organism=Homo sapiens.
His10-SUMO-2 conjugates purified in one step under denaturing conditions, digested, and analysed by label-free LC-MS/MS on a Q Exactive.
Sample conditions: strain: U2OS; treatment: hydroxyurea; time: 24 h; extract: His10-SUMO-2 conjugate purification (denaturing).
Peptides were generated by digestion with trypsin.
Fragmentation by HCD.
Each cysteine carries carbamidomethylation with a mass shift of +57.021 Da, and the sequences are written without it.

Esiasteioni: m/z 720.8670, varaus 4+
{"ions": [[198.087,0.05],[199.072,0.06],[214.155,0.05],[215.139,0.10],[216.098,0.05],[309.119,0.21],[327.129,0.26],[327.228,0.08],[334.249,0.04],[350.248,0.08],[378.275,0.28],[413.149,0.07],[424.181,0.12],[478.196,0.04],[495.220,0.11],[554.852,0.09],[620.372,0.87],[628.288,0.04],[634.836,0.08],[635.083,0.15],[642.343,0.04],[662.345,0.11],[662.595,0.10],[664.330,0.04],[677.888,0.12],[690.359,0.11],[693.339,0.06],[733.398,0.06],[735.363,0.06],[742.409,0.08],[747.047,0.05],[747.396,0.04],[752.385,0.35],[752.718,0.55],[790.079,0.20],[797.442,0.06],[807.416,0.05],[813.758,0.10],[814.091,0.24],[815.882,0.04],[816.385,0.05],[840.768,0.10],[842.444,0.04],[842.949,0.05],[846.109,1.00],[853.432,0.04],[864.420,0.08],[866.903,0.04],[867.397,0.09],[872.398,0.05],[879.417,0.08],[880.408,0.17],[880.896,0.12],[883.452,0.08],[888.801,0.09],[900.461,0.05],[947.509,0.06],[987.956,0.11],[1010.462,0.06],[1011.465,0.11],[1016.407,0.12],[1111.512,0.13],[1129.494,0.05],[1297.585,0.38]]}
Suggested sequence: ESQPAIWNRDAEEDMPQRVVLLQR
ID confidence: 90%
Lower-ranked matches: none found
Mods: none; Cleavages seen: 11 of 23; Protein's organism: Homo sapiens; Order not shown by the fragments: E1-S2, N8-D10, A11-E12, P16-R24
Annotation: 198.09 [int SQ-H2O], 199.07 [b2-H2O], 216.10 [int SQ], 327.13 [b3-H2O], 424.18 [b4-H2O], 495.22 [b5-H2O], 554.85 [y9(2+)], 620.37 [y10(2+)], 634.84 [y21(4+)], 635.08 [y21(4+) 13C], 677.89 [y11(2+)], 690.36 [y17(3+)], 733.40 [y12-H2O(2+)], 742.41 [y12(2+)], 752.39 [y18(3+)], 752.72 [y18(3+) 13C], 790.08 [y19(3+)], 813.76 [y20(3+)], 814.09 [y20(3+) 13C], 842.44 [y14(2+)], 842.95 [y14(2+) 13C], 846.11 [y21(3+)], 888.80 [y22(3+)]